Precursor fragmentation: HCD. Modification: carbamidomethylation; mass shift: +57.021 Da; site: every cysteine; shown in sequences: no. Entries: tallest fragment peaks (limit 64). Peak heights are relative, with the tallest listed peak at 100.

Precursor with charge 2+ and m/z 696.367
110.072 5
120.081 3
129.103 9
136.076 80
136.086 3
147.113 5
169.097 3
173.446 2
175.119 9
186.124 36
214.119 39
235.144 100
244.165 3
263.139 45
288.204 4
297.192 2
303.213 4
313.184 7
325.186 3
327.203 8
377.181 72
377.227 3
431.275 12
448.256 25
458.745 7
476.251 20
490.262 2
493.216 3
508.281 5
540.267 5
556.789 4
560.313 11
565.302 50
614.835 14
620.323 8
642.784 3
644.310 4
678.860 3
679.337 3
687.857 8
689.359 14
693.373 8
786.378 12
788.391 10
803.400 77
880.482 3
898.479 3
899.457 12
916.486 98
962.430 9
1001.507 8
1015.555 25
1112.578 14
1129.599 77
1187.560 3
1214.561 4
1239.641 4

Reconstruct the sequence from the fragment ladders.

Since the precursor at m/z 696.367 has charge 2+, its neutral mass is 1390.719 Da.

y fragments, read from the C-terminus, starting with one water and one proton (19.018):
y1 147.113: +128.095 = K
y2 303.213: +156.100 = R
y3 431.275: +128.062 = Q
y4 560.313: +129.038 = E
y5 689.359: +129.046 = E
y6 803.400: +114.041 = N
y7 916.486: +113.086 = L/I
y8 1015.555: +99.069 = V
y9 1129.599: +114.044 = N
Taking the last y ion from MH+ leaves 262.13 = possibly V + Y

b ladder from the N-terminus, baseline proton = 1.007:
b2 263.139: +262.132 = possibly V + Y
b3 377.181: +114.042 = N
b4 476.251: +99.070 = V

Combined: [262.132 Da]NVLNEEQRK. These steps give only the mass of each gap. Leu and Ile weigh the same, so both are written L.

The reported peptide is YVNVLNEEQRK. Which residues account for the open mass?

YV weighs 262.132, for the gap of 262.132.
Peptide mass: 1390.720 Da (calculated).

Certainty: 0.99
Fragment annotation: y1 (147.113) | y2 (303.213) | y3 (431.275) | y4 (560.313) | y5 (689.359) | y6 (803.400) | y7 (916.486) | y7 2+ (458.745) | y8 (1015.555) | y8 2+ (508.281) | y9 (1129.599) | y9 2+ (565.302) | y10 2+ (614.835) | b2 (263.139) | b3 (377.181) | b4 (476.251) | y1-H2O (129.103) | y6-NH3 (786.378) | y7-H2O (898.479) | y7-NH3 (899.457) | y9-NH3 (1112.578) | y9-NH3 2+ (556.789) | a2 (235.144) | a4 (448.256) | p-NH3 2+ (687.857) | internal VN-CO (186.124) | internal VN (214.119) | internal NVL (327.203) | imm Y (136.076)